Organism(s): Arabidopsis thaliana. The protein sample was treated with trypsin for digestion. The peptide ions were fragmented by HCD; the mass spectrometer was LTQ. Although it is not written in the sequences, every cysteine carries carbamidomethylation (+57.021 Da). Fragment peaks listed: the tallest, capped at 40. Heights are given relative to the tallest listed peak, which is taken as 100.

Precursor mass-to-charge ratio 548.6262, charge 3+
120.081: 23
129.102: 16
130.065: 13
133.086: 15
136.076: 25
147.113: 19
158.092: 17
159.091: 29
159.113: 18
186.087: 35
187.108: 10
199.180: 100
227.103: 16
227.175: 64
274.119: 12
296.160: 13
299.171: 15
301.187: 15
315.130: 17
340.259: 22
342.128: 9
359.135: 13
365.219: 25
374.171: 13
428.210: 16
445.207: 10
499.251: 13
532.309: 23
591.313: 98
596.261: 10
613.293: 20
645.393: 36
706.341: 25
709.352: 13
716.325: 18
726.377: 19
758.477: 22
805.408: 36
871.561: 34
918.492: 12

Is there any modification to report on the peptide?
None.

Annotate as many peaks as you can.
147.113	y1 +K
365.219	y3 +FA
591.313	y5 +PE
296.160	y5^2+
706.341	y6 +D
805.408	y7 +V
918.492	y8 +L
186.087	b2 +NA
315.130	b3 +E
428.210	b4 +L
499.251	b5 +A
613.293	b6 +N
726.377	b7 +L
129.102	y1-H2O
596.261	b6-NH3
709.352	b7-NH3
158.092	a2
199.180	internal LL-CO
227.103	internal PE
227.175	internal LL
299.171	internal LAN
342.128	internal DPE
374.171	internal PEF
445.207	internal PEFA
120.081	F immonium

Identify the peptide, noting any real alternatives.
#1 NAELANLLVDPEFAK - very high, 99%

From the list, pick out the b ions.
b2, b3, b4, b5, b6 and b7.